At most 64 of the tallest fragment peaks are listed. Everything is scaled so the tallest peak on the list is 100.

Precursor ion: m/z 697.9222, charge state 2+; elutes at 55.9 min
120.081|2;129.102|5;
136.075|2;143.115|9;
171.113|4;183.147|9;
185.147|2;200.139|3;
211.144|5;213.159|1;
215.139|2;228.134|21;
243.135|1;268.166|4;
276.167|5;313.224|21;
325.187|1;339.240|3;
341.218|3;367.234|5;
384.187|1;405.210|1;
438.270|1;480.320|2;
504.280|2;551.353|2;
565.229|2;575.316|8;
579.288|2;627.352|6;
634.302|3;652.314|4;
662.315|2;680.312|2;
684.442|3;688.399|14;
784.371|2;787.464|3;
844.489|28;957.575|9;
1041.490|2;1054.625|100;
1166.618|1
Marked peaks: {"b2": 171.113, "a3": 200.139, "IP internal": 211.144, "VI internal": 213.159, "b3": 228.134, "GIP internal": 268.166, "y2": 276.167, "a4": 313.224, "GGIP internal": 325.187, "b4": 341.218, "PLGV internal": 367.234, "y3": 405.210, "b5": 438.270, "PLGVI internal": 480.320, "y4": 504.280, "b6": 551.353, "y5": 575.316, "y6": 688.399, "y7": 787.464, "y8": 844.489, "y9": 957.575, "y10": 1054.625}
Putative peptide: LGGIPLGVIAVETR 99%
Modifications: none | Elemental formula: C63H111N17O18 | Calculated mass: 1393.8293 Da | Intensity explained: 79% | Bonds covered: 11 of 13

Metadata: The enzyme used for digestion was trypsin.